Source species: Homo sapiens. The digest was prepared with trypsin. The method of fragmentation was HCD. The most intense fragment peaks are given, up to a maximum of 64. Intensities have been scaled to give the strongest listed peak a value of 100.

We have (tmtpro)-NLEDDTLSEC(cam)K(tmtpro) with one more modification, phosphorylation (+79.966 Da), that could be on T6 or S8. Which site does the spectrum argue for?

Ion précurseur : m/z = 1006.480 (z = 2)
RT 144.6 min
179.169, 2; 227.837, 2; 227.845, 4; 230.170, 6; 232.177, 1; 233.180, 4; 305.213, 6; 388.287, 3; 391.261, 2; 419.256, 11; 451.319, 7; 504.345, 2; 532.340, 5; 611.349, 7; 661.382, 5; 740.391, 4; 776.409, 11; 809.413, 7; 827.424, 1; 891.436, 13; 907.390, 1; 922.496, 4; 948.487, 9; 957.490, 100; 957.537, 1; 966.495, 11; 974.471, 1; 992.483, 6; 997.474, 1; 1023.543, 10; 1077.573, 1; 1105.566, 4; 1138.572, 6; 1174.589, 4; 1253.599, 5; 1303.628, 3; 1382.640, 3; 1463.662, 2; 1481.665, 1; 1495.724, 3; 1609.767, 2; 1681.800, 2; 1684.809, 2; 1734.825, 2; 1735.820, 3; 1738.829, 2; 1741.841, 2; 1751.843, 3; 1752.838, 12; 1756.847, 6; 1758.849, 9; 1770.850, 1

Result: site S8, (tmtpro)-NLEDDTLS(ph)EC(cam)K(tmtpro). Evidence: y4 at 907.390, b6 at 992.483 and b7 at 1105.566. Fits S8. Does not fit T6.

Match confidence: secure, 99%
Assignments: tag ion 305.213; a1 391.261; b1 419.256; y1 451.319; a2 504.345; b2 532.340; y2 611.349; b3 661.382; y3 740.391; b4 776.409; y4-H3PO4 809.413; b5 891.436; y4 907.390; y5-H3PO4 922.496; precursor-H3PO4++ 957.490; b6-H2O 974.471; b6 992.483; precursor-H2O++ 997.474; y6-H3PO4 1023.543; a7 1077.573; b7 1105.566; y7-H3PO4 1138.572; b8-H3PO4 1174.589; y8-H3PO4 1253.599; b9-H3PO4 1303.628; y9-H3PO4 1382.640; b10-H3PO4 1463.662; y10-H3PO4 1495.724